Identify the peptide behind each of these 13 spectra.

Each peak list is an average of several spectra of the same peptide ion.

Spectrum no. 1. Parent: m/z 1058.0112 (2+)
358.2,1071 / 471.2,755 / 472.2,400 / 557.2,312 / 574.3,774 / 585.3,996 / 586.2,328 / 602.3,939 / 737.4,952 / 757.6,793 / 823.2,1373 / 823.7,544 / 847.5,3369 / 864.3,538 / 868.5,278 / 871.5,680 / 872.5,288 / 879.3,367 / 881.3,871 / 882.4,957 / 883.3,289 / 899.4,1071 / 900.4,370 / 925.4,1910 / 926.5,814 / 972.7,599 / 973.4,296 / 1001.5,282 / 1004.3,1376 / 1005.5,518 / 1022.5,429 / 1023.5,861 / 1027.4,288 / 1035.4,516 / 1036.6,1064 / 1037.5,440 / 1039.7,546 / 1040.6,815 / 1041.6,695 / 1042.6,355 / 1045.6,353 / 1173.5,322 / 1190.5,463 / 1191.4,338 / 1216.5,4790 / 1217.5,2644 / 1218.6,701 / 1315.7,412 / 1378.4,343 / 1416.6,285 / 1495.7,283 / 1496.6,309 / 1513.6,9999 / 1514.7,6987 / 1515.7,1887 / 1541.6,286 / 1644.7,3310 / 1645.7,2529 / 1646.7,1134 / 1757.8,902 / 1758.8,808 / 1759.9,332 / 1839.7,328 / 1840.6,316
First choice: NGWIMPTVYQGMYNAITR
Certainty: 99%
Close rivals: none found
From protein: Aldo-keto reductase family 7 member A3 (Akr7a3, P38918); Location: 156-173; Species: Rattus norvegicus
Peak identities:
358.2  b3
471.2  b4
557.2  y5-NH3
574.3  y5
585.3  b5-NH3
586.2  b5-NH3 isotope
602.3  b5
737.4  y6
823.2  y14++
868.5  y7
871.5  a8
879.3  y15++
881.3  b8-H2O
882.4  b8-NH3
883.3  b8-NH3 isotope
899.4  b8
900.4  b8 isotope
925.4  y8
926.5  y8 isotope
1035.4  y9-H2O
1173.5  b10-NH3
1190.5  b10
1191.4  b10 isotope
1216.5  y10
1217.5  y10 isotope
1315.7  y11
1416.6  y12
1495.7  y13-H2O
1496.6  y13-NH3
1513.6  y13
1514.7  y13 isotope
1541.6  b13
1644.7  y14
1645.7  y14 isotope
1757.8  y15
1758.8  y15 isotope
1839.7  b16
1840.6  b16 isotope

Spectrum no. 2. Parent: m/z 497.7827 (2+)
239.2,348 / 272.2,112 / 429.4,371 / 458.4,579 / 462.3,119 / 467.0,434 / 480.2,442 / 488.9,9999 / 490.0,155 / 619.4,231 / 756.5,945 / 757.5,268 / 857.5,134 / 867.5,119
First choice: HTHLFALR
Certainty: 99%
Close rivals: none found
From protein: T-kininogen 1 (Map1, P01048); Location: 172-179; Species: Rattus norvegicus
Peak identities:
239.2  b2
429.4  y7++
488.9  parent-H2O++
619.4  y5
756.5  y6
757.5  y6 isotope
857.5  y7

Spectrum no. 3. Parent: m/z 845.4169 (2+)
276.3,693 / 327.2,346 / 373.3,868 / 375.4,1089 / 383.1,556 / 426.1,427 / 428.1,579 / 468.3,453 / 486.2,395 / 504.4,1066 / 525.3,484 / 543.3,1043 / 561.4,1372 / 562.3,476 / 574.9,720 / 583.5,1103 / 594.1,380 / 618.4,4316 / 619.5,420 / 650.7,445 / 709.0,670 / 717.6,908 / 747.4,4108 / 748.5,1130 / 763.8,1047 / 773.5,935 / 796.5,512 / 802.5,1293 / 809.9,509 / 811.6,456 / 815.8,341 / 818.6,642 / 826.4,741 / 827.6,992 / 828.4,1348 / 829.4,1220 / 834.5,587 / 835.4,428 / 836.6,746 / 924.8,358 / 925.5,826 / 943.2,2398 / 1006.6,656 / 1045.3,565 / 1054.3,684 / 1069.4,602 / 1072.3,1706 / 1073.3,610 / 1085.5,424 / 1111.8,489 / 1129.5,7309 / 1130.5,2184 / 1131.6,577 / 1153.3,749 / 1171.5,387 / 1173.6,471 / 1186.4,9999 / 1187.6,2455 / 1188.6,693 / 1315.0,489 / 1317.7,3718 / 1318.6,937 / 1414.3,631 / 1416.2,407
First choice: GSEVMGPWVEGSVVTR
Certainty: 99%
Close rivals: none found
Peak identities:
276.3  y2
373.3  b4
375.4  y3
486.2  b5-H2O
504.4  b5
543.3  b6-H2O
561.4  y5 or b6
618.4  y6
619.5  y6 isotope
709.0  y13++
747.4  y7
748.5  y7 isotope
773.5  y14++
826.4  b8-H2O
828.4  y8-H2O
836.6  parent-H2O++
925.5  b9-H2O
1072.3  b10
1073.3  b10 isotope
1129.5  y10 or b11
1186.4  y11
1187.6  y11 isotope
1317.7  y12
1318.6  y12 isotope

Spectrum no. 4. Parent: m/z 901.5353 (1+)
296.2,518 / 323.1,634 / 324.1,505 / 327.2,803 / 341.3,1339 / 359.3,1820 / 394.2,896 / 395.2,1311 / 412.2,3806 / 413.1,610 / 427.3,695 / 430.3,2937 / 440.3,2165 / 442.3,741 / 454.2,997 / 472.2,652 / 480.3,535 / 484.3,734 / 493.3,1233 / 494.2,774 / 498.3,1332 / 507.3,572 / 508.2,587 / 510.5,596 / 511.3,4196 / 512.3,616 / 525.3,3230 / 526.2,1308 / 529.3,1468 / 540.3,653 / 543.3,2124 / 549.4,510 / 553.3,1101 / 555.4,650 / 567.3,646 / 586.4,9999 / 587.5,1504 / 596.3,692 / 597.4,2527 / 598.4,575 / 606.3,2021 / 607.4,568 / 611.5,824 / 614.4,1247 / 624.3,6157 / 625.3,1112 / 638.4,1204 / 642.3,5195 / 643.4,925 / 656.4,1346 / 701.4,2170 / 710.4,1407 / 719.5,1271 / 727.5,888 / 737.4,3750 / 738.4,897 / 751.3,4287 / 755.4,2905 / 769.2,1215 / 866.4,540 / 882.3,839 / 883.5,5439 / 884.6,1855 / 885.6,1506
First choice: LSDGVAVLK
Certainty: 99%
Close rivals: none found
From protein: 60 kDa heat shock protein, mitochondrial (Hspd1, P63039); Location: 397-405; Species: Rattus norvegicus
Peak identities:
341.3  y3-H2O
359.3  y3
430.3  y4
454.2  b5-H2O
525.3  b6-H2O
526.2  b6-H2O isotope
529.3  y5
543.3  b6
586.4  y6
587.5  y6 isotope
614.4  a7
624.3  b7-H2O
625.3  b7-H2O isotope
642.3  b7
643.4  b7 isotope
701.4  y7
727.5  a8
737.4  b8-H2O
738.4  b8-H2O isotope
755.4  b8
883.5  parent-H2O

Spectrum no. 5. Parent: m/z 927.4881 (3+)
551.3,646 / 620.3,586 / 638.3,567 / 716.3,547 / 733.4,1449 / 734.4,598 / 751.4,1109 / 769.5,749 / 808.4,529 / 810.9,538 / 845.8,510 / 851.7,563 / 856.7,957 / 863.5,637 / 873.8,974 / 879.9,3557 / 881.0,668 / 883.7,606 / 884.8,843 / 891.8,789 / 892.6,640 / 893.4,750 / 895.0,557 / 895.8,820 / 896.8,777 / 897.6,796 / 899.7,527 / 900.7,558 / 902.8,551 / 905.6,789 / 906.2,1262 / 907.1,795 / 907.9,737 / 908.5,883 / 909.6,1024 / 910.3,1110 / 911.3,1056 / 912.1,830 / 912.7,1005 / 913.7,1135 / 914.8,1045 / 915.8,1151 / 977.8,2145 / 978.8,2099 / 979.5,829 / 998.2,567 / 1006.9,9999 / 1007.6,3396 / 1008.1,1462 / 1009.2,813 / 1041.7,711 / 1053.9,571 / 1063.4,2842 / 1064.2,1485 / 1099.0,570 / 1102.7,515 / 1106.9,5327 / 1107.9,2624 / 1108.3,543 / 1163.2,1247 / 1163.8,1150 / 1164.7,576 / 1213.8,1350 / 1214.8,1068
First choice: GSPITLSIGDGANDVSMILESHVGIGIK
Certainty: 90%
Close rivals: none found
Peak identities:
551.3  b6-H2O
751.4  b8-H2O
769.5  b8
856.7  y16++
879.9  y26+++
912.7  b19-H2O++
1006.9  y20++
1063.4  y21++
1106.9  y22++
1163.2  y23++
1213.8  y24++

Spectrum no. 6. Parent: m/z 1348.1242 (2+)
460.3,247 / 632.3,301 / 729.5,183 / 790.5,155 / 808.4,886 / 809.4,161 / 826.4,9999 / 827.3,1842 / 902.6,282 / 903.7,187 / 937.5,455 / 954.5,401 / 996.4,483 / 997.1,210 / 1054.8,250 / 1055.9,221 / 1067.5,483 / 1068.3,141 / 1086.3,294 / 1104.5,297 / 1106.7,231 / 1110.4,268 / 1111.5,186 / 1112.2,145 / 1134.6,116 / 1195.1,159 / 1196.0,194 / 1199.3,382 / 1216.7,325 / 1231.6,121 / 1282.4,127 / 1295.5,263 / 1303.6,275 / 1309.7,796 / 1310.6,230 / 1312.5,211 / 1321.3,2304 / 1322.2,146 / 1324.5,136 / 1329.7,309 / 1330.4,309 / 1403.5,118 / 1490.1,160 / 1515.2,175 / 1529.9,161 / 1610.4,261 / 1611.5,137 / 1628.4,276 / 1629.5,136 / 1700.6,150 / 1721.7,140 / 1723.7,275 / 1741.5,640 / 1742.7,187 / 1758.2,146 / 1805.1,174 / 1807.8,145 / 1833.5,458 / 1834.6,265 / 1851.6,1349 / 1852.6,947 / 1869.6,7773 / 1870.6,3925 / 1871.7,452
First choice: MFTSGIDLMDMASDILQPPGDDVAR
Certainty: 99%
Close rivals: none found
From protein: Delta(3,5)-Delta(2,4)-dienoyl-CoA isomerase, mitochondrial (Ech1, Q62651); Location: 112-136; Species: Rattus norvegicus
Peak identities:
460.3  y4
632.3  y6
808.4  y8-H2O
826.4  y8
827.3  y8 isotope
937.5  y9-NH3
954.5  y9
996.4  b9
1067.5  y10
1068.3  y10 isotope
1723.7  b16-H2O
1851.6  b17-H2O
1852.6  b17-H2O isotope
1869.6  b17
1870.6  b17 isotope

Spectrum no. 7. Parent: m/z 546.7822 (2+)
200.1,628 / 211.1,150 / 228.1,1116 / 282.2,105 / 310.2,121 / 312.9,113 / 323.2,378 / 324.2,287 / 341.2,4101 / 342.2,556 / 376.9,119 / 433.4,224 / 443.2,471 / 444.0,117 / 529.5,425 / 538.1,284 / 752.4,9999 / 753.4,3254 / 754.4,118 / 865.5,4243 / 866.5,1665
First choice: NLLPDTEYK
Certainty: 90%
Close rivals: none found
Peak identities:
200.1  a2
211.1  b2-NH3
228.1  b2
310.2  y2
323.2  b3-H2O
341.2  b3
433.4  y7++
752.4  y6
753.4  y6 isotope
865.5  y7
866.5  y7 isotope

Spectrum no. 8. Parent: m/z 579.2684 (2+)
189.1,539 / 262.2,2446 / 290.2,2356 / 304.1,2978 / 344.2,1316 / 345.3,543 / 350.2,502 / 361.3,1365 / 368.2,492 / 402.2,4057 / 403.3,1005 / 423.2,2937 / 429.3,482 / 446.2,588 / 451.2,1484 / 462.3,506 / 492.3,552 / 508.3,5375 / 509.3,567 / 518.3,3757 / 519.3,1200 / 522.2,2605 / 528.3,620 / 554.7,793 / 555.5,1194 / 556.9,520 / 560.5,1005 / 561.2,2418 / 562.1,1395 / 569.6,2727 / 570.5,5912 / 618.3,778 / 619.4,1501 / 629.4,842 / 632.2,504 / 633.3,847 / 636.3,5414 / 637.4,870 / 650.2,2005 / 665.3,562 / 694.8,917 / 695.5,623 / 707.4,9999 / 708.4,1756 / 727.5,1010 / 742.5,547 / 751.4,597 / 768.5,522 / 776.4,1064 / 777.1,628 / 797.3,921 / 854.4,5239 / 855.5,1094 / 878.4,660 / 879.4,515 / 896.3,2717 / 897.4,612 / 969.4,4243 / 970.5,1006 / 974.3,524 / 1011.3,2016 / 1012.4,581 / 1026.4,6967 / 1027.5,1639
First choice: MGDFAQFVDK
Certainty: 99%
Close rivals: none found
From protein: Albumin (Alb, P02770); Location: 572-581; Species: Rattus norvegicus
Peak identities:
189.1  b2
262.2  y2
304.1  b3
344.2  y3-NH3
361.3  y3
423.2  a4
451.2  b4
508.3  y4
509.3  y4 isotope
522.2  b5
570.5  parent-H2O++
618.3  y5-H2O
632.2  b6-H2O
633.3  b6-NH3
636.3  y5
637.4  y5 isotope
650.2  b6
707.4  y6
708.4  y6 isotope
797.3  b7
854.4  y7
855.5  y7 isotope
878.4  b8-H2O
896.3  b8
897.4  b8 isotope
969.4  y8
970.5  y8 isotope
1011.3  b9
1012.4  b9 isotope
1026.4  y9
1027.5  y9 isotope

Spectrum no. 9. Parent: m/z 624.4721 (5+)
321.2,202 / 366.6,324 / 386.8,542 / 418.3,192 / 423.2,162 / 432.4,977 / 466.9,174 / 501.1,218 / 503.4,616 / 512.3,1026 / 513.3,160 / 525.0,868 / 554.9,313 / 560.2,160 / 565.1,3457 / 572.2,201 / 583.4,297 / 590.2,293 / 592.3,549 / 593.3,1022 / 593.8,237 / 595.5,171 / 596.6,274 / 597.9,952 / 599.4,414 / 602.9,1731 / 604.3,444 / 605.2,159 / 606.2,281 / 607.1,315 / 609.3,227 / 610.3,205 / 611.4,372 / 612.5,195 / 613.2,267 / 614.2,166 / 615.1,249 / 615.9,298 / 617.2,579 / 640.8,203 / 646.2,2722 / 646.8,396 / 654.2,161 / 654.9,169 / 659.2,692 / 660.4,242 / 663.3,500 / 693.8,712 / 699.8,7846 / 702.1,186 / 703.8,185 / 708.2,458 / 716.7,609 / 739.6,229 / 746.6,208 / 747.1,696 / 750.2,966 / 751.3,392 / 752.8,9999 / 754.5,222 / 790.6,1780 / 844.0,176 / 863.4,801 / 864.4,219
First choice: HTSYTC[+57.0215]IC[+57.0215]C[+57.0215]SGENAAVLHYGHAGAPNDR
Certainty: 90%
Close rivals: none found
From protein: Xaa-Pro dipeptidase (Pepd, Q5I0D7); Location: 238-265; Species: Rattus norvegicus
Peak identities:
432.4  b7++
501.1  y4
512.3  b8++
590.2  b5
597.9  y11++
646.2  y19+++
699.8  y20+++
750.2  b6
751.3  b6 isotope
752.8  y21+++
790.6  y22+++
863.4  b7
864.4  b7 isotope

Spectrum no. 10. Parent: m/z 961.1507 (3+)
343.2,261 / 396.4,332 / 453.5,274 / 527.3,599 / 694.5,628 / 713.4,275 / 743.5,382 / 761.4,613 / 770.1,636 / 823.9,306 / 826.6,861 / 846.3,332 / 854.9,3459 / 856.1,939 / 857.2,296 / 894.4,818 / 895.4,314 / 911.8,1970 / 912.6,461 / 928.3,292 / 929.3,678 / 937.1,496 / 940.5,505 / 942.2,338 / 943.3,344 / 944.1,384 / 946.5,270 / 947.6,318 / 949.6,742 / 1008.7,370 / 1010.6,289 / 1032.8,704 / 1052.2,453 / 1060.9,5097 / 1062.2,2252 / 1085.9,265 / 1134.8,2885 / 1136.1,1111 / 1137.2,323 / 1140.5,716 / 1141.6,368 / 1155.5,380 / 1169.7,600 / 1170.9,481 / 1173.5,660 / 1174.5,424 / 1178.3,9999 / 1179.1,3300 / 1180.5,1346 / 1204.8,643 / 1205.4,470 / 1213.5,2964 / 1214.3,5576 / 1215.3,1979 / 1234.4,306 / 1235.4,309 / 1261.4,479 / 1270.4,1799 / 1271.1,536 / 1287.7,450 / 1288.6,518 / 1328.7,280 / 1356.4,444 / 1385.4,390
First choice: LGGDLASFGELLGLNHFMDTVQLFMR
Certainty: 99%
Close rivals: none found
From protein: Arylacetamide deacetylase (Aadac, Q9QZH8); Location: 41-66; Species: Rattus norvegicus
Peak identities:
343.2  b4
527.3  b6
694.5  y5
761.4  b8
826.6  y13++
854.9  y14++
894.4  y7
895.4  y7 isotope
911.8  y15++
937.1  b18++
947.6  b10
1060.9  y18++
1134.8  y19++
1140.5  y9
1141.6  y9 isotope
1155.5  b12-H2O
1173.5  b12
1174.5  b12 isotope
1178.3  y20++
1213.5  y21++
1270.4  y22++
1287.7  y10
1288.6  b24++
1356.4  y24++

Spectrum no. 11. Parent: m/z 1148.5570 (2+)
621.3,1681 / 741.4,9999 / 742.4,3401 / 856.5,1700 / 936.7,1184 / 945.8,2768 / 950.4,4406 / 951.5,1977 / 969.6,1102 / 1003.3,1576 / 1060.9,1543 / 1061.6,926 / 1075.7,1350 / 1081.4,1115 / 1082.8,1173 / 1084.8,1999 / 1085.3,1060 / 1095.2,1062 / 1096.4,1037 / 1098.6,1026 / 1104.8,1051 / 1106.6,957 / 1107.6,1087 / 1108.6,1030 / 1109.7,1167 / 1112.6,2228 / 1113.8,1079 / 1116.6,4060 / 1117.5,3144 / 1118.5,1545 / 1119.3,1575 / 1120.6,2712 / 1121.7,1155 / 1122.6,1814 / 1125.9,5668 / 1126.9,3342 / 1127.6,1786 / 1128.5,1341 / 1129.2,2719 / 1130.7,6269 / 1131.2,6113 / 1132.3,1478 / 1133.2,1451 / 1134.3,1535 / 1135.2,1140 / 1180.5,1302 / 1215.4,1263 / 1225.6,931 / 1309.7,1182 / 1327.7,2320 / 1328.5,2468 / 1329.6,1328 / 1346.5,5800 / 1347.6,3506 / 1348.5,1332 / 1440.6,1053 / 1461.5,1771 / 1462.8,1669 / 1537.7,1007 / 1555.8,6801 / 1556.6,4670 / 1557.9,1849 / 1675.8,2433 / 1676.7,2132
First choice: KYDVDTLDMVFLDHWKDR
Certainty: 99%
Close rivals: none found
From protein: Catechol O-methyltransferase (Comt, P22734); Location: 172-189; Species: Rattus norvegicus
Peak identities:
621.3  b5
741.4  y5
742.4  y5 isotope
856.5  y6
950.4  b8
969.6  y7
1081.4  b9
1084.8  y17++
1098.6  y8-H2O
1116.6  y8
1117.5  y8 isotope
1180.5  b10
1309.7  b11-H2O
1327.7  b11
1346.5  y10
1347.6  y10 isotope
1440.6  b12
1537.7  b13-H2O
1555.8  b13
1675.8  y13
1676.7  y13 isotope

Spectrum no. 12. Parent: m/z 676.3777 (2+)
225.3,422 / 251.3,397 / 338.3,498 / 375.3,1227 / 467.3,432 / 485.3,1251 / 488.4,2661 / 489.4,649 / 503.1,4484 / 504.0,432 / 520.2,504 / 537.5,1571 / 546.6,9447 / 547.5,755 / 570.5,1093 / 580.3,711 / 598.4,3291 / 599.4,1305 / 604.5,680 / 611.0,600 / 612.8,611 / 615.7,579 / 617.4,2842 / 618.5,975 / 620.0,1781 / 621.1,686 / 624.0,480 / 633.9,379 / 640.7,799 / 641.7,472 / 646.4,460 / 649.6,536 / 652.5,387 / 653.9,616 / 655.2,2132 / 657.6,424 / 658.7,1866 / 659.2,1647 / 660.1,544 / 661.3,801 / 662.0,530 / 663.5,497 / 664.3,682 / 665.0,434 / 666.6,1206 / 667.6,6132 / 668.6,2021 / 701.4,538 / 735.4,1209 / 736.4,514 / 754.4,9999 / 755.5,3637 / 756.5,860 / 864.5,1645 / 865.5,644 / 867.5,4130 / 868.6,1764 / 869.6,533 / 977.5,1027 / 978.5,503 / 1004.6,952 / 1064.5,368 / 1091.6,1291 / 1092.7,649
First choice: LFSHLHELSLR
Certainty: 99%
Close rivals: none found
From protein: ATP-binding cassette sub-family B member 6 (Abcb6, O70595); Location: 349-359; Species: Rattus norvegicus
Peak identities:
375.3  y3
467.3  b4-H2O
485.3  b4
488.4  y4
489.4  y4 isotope
503.1  y8++
537.5  y9-H2O++
546.6  y9++
580.3  b5-H2O
598.4  b5
617.4  y5
618.5  y5 isotope
620.0  y10++
667.6  parent-H2O++
735.4  b6
754.4  y6
755.5  y6 isotope
864.5  b7
865.5  b7 isotope
867.5  y7
868.6  y7 isotope
977.5  b8
978.5  b8 isotope
1004.6  y8
1064.5  b9
1091.6  y9
1092.7  y9 isotope

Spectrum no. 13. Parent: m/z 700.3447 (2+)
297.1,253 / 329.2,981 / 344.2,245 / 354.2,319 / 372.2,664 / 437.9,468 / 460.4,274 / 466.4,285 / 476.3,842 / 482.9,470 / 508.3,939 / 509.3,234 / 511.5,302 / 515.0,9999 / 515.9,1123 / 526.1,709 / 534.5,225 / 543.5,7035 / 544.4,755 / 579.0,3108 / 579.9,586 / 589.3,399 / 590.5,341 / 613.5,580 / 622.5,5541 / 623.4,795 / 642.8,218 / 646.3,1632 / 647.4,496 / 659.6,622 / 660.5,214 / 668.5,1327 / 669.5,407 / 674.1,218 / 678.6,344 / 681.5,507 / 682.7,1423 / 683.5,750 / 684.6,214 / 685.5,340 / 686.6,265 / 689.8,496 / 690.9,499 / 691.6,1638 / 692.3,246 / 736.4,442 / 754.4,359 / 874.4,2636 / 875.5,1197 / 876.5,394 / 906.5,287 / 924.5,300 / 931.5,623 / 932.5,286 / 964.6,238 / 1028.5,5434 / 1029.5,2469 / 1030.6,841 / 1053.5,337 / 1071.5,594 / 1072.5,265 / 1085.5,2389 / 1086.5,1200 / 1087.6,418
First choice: GVSAGPGPMGLM[+15.9949]GPR
Certainty: 99%
Close rivals: none found
From protein: Collagen alpha-2(I) chain (Col1a2, P02466); Location: 91-105; Species: Rattus norvegicus
Peak identities:
297.1  b4-H2O
329.2  y3
344.2  a5
354.2  b5-H2O
372.2  b5
476.3  y4
508.3  b7-H2O
509.3  b7-H2O isotope
515.0  y10++
543.5  y11++
579.0  y12++
589.3  y5
622.5  y13++
646.3  y6
647.4  y6 isotope
691.6  parent-H2O++
736.4  b9-H2O
754.4  b9
874.4  y8
875.5  y8 isotope
906.5  b11-H2O
924.5  b11
931.5  y9
932.5  y9 isotope
1028.5  y10
1029.5  y10 isotope
1053.5  b12-H2O
1071.5  b12
1072.5  b12 isotope
1085.5  y11
1086.5  y11 isotope

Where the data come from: The specimen is from Rattus norvegicus. The experiment used CID for fragmentation. Fragments were measured at unit resolution, so match them within 0.5 m/z.